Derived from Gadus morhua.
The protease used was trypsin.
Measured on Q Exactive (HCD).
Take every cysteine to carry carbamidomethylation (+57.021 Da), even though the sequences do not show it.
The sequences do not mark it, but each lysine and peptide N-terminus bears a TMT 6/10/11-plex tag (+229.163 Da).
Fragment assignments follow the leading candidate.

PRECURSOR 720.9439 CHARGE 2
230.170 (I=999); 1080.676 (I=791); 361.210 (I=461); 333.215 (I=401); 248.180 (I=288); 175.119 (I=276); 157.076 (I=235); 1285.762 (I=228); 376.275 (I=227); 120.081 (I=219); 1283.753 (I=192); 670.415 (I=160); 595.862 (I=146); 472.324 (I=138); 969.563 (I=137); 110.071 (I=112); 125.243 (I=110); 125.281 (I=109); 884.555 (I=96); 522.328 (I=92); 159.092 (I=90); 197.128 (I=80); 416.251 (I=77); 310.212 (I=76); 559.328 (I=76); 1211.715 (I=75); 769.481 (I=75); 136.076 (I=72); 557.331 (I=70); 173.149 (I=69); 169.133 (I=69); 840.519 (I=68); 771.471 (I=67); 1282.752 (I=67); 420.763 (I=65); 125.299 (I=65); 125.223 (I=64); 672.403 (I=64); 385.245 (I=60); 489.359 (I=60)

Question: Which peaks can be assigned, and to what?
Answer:
| m/z | ion |
|---|---|
| 175.119 | y1 |
| 472.324 | y4 |
| 672.403 | y6 |
| 771.471 | y7 |
| 884.555 | y8 |
| 1080.676 | y10 |
| 361.210 | b1 |
| 557.331 | b3 |
| 670.415 | b4 |
| 769.481 | b5 |
| 840.519 | b6 |
| 969.563 | b7 |
| 333.215 | a1 |
| 169.133 | internal PV-CO |
| 197.128 | internal PV |
| 310.212 | internal PVL |
| 230.170 | whole tag |

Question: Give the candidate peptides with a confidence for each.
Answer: MPVLVAELLAR
Assignment confidence: secure, 99%

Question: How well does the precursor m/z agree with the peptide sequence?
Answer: -0.3 ppm, based on a calculated m/z of 720.9441.

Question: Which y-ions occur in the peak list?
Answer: y1, y4, y6, y7, y8 and y10.

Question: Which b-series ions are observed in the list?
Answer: b1, b3, b4, b5, b6 and b7.

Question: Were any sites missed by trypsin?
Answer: None were missed.